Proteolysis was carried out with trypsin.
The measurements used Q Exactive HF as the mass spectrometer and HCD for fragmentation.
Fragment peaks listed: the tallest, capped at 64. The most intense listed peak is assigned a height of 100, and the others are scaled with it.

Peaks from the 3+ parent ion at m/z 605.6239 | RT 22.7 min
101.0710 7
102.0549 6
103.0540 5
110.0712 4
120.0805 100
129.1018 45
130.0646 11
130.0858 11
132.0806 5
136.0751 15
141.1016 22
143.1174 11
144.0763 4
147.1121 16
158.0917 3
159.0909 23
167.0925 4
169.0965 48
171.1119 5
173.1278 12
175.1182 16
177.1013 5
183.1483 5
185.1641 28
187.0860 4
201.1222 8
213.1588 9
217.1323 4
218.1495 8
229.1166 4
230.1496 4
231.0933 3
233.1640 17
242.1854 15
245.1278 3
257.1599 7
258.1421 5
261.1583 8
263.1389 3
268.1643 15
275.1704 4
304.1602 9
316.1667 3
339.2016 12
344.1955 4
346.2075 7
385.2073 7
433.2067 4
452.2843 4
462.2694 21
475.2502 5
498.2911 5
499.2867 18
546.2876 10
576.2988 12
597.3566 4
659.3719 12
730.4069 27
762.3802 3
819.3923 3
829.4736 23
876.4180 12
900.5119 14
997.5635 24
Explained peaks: 147.1121 is y1, 275.1704 is y2, 346.2075 is y3, 475.2502 is y4, 762.3802 is y6, 819.3923 is y7, 876.4180 is y8, 261.1583 is b2, 576.2988 is b5, 129.1018 is y1-H2O, 130.0858 is y1-NH3, 257.1599 is y2-H2O, 258.1421 is y2-NH3, 344.1955 is b3-H2O, 233.1640 is a2, 101.0710 is Imm-Q, 102.0549 is Imm-E, 120.0805 is Imm-F, 159.0909 is Imm-W
Call: LFTVDDTFGGWTEAQK 0.99
Precursor error: -1.3 ppm
Bond coverage: 9 of 15
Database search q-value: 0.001
Measured neutral mass: 1813.850 Da
Order taken from the database: L1-F2, T3-D5, D6-F8, W11-T12
Another precursor seems to contribute: VLPAVAILEER (2+), giving 175.1182 is y1, 213.1588 is b2, 304.1602 is y2, 546.2876 is y4, 659.3719 is y5, 730.4069 is y6, 829.4736 is y7, 900.5119 is y8, 997.5635 is y9